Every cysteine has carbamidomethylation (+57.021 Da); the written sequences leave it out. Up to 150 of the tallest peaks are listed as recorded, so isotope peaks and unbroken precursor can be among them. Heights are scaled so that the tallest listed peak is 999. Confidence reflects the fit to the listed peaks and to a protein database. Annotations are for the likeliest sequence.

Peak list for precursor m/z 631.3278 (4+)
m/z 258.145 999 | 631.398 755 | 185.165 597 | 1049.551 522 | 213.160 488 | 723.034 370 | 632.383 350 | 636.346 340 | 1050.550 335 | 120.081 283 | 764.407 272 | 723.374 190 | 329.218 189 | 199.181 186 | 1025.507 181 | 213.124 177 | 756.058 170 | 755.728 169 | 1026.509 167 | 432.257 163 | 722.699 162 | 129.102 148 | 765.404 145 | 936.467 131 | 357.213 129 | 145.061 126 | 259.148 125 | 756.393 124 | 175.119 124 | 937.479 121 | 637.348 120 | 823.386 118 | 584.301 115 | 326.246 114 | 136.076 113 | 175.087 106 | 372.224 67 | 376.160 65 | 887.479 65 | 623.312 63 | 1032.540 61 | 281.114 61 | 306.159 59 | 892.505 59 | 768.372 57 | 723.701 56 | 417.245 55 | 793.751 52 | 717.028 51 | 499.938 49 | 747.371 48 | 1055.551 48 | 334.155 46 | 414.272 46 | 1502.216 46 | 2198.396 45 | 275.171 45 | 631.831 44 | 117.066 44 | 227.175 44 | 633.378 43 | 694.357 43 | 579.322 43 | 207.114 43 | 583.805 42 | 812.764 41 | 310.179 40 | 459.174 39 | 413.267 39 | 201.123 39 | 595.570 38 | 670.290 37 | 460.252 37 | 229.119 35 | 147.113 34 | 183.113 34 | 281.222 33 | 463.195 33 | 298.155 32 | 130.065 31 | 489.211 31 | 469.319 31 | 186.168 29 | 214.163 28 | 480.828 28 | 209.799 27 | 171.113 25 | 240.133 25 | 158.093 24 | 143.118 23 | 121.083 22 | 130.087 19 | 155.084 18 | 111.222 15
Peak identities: y1 +R at 175.119, y4 +GSI at 432.257, y5 +F at 579.322, y6 +G at 636.346, y7 +Q at 764.407, y8 +K at 892.505, y9 +Y at 1055.551, y12(3+) +WKQ at 499.938, y17(3+) at 722.699, y18(3+) +V at 755.728, b2 +SG at 145.061, b3 +L at 258.145, b4 +V at 357.213, b9 at 1025.507, y1-17 at 158.093, y7-17 at 747.371, y10-17(2+) at 583.805, b3-18 at 240.133, a2 at 117.066, a4 at 329.218, int(GL-28) at 143.118, int(GL) at 171.113, int(SI-18) at 183.113, int(LV-28) at 185.165, int(SI) at 201.123, int(LV) at 213.160, immonium F at 120.081, immonium Y at 136.076, immonium F 13C at 121.083, int(LV-28) 13C at 186.168, int(LV) 13C at 214.163, b3 13C at 259.148, y6 13C at 637.348, y17(3+) 13C at 723.034, y17(3+) 13C2 at 723.374, y18(3+) 13C at 756.058, y18(3+) 13C2 at 756.393, b9 13C at 1026.509
ID: SGLVSFYRDWKQYKQGFGSIR
Estimated probability: 0.99
Runners-up: none
Molecular formula: C117H172N32O31; Precursor mass error: -1.8 ppm; Matched intensity: 55%; Taxon: Homo sapiens; Observed mass: 2521.282 Da; Order not shown by the fragments: S1-G2, S5-D9, W10-Q12, G18-I20

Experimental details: Sample: Homo sapiens. Digestion: trypsin. The fragmentation method was HCD.